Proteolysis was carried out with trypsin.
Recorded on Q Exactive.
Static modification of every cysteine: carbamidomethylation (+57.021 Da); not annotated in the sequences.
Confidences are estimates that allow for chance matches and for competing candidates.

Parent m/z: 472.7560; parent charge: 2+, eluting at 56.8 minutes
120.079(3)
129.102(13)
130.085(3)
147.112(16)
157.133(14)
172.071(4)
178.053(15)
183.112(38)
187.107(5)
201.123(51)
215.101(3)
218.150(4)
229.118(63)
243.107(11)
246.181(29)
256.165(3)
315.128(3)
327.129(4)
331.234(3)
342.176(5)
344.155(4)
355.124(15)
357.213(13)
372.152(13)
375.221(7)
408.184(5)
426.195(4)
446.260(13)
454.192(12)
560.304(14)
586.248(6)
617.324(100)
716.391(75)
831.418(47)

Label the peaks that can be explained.
129.10 is y1-H2O+, 130.09 is y1-NH3+, 147.11 is y1+, 172.07 is int GN, 187.11 is int DV-CO, 201.12 is a2+, 215.10 is int DV, 229.12 is b2+, 243.11 is int GNA, 246.18 is y2+, 315.13 is int NAE, 342.18 is int VGNA, 357.21 is y3-H2O+, 372.15 is int GNAE, 375.22 is y3+, 446.26 is y4+, 560.30 is y5+, 617.32 is y6+, 716.39 is y7+, 831.42 is y8+

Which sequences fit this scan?
1) LDVGNAEVK [0.99]